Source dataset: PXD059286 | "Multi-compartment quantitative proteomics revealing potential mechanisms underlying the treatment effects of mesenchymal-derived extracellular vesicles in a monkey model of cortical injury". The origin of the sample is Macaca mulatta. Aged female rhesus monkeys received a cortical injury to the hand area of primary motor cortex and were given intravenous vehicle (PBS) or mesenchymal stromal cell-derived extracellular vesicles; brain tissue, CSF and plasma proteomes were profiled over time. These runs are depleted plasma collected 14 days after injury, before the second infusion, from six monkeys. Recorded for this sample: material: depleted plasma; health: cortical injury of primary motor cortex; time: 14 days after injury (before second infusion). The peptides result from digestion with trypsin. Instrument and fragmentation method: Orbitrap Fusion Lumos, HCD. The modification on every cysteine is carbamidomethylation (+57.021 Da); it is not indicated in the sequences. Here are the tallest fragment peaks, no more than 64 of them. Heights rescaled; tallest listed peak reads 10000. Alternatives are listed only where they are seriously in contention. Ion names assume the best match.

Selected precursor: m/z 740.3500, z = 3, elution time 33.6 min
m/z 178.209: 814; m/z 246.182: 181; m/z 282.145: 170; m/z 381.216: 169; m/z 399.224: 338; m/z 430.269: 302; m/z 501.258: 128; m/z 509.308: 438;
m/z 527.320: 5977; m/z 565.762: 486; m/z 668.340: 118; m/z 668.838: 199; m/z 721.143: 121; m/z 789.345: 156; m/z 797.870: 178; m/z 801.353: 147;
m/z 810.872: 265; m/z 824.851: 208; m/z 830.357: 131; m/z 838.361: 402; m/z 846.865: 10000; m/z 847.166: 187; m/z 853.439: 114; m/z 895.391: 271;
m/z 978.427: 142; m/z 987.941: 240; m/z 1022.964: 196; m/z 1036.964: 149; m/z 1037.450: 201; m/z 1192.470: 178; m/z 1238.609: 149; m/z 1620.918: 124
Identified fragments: 846.865 [b14++] | 527.320 [y5] | 565.762 [b9++] | 509.308 [y5-H2O] | 838.361 [b14-NH3++] | 430.269 [y4] | 895.391 [b15++] | 246.182 [y2] | 282.145 [PPS internal] | 381.216 [PPSV internal] | 789.345 [b13++] | 1036.964 [b18++] | 978.427 [b17-H2O++] | 501.258 [b4]
Proposed peptide: WTGRPTCRDTSCVDPPSVK
Est. probability: 90%
Monoisotopic mass: 2218.0259 Da
Precursor mass error: +1.0 ppm
Bond coverage: 7 of 18
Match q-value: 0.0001
Neutral mass: 2218.028 Da
Residues the ladder does not order: W1-R4, P5-D9, T10-V13, P16-S17